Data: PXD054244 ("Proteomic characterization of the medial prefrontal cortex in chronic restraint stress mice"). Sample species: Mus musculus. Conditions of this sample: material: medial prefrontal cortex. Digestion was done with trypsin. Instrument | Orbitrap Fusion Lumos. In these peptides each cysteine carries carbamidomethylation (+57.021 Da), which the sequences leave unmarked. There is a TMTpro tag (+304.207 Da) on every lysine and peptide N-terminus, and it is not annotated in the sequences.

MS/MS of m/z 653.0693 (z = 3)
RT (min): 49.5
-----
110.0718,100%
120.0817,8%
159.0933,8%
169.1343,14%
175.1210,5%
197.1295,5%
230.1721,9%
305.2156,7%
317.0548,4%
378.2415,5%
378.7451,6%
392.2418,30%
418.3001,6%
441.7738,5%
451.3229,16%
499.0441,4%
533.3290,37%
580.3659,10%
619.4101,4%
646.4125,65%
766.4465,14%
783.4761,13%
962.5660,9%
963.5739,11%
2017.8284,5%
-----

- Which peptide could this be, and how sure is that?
  LDLHVIPVWEK [99%]

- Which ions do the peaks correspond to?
  immonium H	110.0718
immonium W	159.0933
internal PV-CO	169.1343
internal PV	197.1295
tag ion	305.2156
b(4) 2+	392.2418
b(1)	418.3001
b(5) 2+	441.7738
y(1)	451.3229
b(2)	533.3290
y(2)	580.3659
b(3)	646.4125
y(3)	766.4465
b(4)	783.4761
y(5)	962.5660

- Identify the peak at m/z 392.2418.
  Assignment for m/z 392.2418: b(4) 2+, i.e. the first 4 residues (LDLH), charge 2+.

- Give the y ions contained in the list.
  y1, y2, y3 and y5.

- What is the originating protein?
  Neuroendocrine convertase 1 (Pcsk1, P63239), residues 144 to 154 (shared; other genes: 1).

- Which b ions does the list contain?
  b1, b2, b3, b4 and b5.